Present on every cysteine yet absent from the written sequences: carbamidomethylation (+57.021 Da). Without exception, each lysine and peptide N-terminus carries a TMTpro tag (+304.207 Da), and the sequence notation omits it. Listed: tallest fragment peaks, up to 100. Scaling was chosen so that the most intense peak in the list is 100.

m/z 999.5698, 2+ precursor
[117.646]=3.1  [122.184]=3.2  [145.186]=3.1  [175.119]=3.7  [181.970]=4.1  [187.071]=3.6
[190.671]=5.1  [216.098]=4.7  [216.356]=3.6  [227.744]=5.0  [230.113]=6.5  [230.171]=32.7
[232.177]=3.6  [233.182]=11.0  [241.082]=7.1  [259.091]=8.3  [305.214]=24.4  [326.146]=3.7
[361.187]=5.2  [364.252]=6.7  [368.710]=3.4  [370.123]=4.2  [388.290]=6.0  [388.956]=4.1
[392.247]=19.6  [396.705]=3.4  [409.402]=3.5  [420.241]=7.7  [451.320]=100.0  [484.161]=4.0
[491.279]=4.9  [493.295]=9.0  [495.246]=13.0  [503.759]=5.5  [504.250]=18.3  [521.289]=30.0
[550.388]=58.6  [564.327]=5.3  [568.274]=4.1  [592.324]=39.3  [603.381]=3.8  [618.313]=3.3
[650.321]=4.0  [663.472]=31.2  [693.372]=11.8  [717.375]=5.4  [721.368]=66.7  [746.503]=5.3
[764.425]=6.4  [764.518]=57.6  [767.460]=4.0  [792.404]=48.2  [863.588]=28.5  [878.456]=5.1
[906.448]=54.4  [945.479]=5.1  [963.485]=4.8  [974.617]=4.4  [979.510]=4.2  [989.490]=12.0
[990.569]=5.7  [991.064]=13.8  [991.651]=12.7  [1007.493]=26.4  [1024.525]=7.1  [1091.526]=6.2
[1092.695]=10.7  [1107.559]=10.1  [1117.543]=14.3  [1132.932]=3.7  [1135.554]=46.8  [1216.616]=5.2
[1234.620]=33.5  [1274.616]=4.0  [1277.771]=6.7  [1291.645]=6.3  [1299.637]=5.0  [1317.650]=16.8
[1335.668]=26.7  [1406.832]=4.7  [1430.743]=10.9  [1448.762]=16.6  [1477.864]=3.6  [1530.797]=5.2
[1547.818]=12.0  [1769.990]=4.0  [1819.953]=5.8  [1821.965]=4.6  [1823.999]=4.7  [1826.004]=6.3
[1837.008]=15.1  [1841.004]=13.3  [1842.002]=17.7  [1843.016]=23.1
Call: SEAEANTQVTLVK - 99%
Formula: C74[13C]14H150N18[15N]4O29; Calculated monoisotopic mass: 1997.1290 Da; Precursor error: -2.0 ppm; Bonds covered: 12 of 12; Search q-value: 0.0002; From protein: OTU domain-containing protein 3 (OTUD3, Q5T2D3); Residues: 379-391; Measured neutral mass: 1997.125 Da; Stretches of unproven order: none
Peaks accounted for:
216.098 → internal-NT
230.113 → internal-TQ
305.214 → intact tag
364.252 → a1
392.247 → b1
451.320 → y1
493.295 → a2
521.289 → b2
550.388 → y2
564.327 → a3
592.324 → b3
663.472 → y3
693.372 → a4
721.368 → b4
746.503 → y4-H2O
764.518 → y4
792.404 → b5
863.588 → y5
878.456 → a6
906.448 → b6
974.617 → y6-NH3
989.490 → b7-H2O
990.569 → p-H2O(2+)
991.064 → p-NH3(2+)
991.651 → y6
1007.493 → b7
1092.695 → y7
1107.559 → a8
1117.543 → b8-H2O
1135.554 → b8
1216.616 → b9-H2O
1234.620 → b9
1277.771 → y9
1317.650 → b10-H2O
1335.668 → b10
1430.743 → b11-H2O
1448.762 → b11
1477.864 → y11
1530.797 → b12-NH3
1547.818 → b12

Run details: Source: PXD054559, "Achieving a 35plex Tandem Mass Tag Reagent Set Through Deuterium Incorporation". Sample: Homo sapiens. Sample details: material: cells. Protein cleavage by trypsin. Precursor fragmentation: HCD.